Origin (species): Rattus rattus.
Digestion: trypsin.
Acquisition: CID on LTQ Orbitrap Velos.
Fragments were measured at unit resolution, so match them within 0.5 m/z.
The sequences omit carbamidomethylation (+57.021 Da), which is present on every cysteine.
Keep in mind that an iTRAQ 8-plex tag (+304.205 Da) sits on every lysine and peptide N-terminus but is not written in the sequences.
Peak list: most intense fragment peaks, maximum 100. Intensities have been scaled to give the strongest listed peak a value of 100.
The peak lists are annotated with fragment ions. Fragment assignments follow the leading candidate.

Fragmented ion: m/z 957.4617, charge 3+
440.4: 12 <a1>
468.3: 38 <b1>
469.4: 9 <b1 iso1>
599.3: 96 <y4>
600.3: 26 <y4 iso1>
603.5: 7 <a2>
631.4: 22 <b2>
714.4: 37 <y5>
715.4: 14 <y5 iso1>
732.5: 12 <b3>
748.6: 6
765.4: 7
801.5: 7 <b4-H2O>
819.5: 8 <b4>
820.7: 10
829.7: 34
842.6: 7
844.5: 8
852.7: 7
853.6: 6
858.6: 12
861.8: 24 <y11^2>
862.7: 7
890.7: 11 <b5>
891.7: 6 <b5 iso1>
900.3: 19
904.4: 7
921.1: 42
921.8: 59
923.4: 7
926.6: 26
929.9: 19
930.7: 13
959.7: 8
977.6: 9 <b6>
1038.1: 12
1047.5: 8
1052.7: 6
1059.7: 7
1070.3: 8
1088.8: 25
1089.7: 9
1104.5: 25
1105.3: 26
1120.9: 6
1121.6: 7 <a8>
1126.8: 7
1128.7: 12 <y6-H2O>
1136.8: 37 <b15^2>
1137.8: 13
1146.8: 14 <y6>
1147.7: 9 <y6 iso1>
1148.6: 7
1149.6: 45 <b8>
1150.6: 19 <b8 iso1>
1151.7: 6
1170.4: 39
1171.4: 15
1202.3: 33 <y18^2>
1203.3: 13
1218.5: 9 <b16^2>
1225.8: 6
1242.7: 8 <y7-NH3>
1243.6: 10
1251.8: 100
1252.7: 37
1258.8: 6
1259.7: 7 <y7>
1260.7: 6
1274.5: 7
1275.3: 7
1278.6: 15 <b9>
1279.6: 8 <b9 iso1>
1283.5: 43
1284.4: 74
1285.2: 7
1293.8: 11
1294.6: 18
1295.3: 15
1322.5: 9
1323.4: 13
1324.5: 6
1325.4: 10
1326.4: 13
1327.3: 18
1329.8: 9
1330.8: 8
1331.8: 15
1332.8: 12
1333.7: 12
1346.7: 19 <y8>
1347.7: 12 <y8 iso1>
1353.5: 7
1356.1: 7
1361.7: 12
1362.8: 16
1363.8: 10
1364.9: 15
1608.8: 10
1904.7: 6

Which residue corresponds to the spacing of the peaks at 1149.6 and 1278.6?
Measured gap 129.0 versus residue mass 129.0: a match to glutamate (E).

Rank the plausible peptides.
YYTSASGDEM[Oxidation]VSLKDYCTR, 0.99

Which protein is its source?
Heat shock protein HSP 90-alpha (Hsp90aa1, P82995, Rattus norvegicus), residues 466 to 484; it is shared, with other genes numbering 1.

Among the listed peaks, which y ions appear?
y4, y5, y6, y7, y8, y11 and y18.